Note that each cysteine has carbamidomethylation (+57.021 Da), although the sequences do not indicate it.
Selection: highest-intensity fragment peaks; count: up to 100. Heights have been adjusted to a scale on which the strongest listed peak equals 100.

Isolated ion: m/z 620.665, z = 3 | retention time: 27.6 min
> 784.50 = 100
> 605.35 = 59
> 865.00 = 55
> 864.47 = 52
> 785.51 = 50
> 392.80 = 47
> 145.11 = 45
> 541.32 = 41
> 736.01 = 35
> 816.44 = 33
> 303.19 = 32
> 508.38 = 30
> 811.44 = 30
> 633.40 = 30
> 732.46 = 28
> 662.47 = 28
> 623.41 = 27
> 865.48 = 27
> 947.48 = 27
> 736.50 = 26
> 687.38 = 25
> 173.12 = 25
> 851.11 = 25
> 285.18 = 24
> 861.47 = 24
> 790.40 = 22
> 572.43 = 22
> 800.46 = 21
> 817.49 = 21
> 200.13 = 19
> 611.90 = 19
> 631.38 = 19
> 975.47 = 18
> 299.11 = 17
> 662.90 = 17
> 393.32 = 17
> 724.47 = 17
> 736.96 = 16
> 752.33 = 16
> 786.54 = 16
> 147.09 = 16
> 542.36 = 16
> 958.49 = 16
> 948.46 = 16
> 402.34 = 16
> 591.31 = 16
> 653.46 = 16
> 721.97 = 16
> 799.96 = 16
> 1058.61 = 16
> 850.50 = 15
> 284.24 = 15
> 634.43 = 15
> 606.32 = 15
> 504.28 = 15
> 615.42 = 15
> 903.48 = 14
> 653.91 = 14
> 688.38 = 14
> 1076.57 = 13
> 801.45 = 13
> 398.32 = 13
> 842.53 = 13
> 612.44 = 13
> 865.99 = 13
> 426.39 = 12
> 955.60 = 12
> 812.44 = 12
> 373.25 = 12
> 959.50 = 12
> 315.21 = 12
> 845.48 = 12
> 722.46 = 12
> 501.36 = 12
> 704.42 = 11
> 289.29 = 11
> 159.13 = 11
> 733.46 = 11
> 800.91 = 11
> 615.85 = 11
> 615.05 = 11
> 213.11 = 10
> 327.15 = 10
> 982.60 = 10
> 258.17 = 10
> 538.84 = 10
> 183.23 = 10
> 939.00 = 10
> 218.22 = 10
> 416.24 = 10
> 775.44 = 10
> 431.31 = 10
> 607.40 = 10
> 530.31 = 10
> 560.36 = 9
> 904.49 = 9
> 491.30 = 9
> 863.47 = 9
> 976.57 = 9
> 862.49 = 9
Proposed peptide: KFEVEVENTPDAVLAAK - 0.99
Mods: none | Protein: Nicotinate-nucleotide pyrophosphorylase [carboxylating] (Nmar_1237, A9A1F4) | Species: Nitrosopumilus maritimus | Observed mass: 1858.973 Da
Matched peaks: 145.11 y3 2+, 147.09 y1, 200.13 y2-H2O, 218.22 y2, 258.17 b2-H2O, 289.29 y3, 392.80 y8 2+, 402.34 y4, 431.31 b7 2+, 501.36 y5, 504.28 b4, 538.84 b9 2+, 572.43 y6, 605.35 a5 or y12-H2O 2+, 633.40 b5, 634.43 b5 isotope, 687.38 y7, 688.38 y7 isotope, 732.46 b6, 733.46 b6 isotope, 784.50 y8, 785.51 y8 isotope, 861.47 b7, 862.49 b7 isotope, 975.47 b8, 976.57 b8 isotope, 1076.57 b9

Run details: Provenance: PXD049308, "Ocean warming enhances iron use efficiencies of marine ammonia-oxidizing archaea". The sample under study is from Nitrosopumilus maritimus SCM1. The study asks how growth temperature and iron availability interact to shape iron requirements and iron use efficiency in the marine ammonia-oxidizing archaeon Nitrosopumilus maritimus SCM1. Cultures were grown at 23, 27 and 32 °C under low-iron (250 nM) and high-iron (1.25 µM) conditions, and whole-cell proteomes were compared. Cleaved with trypsin. Which instrument? Orbitrap Fusion. Expect fragment mass errors of up to 0.5 m/z.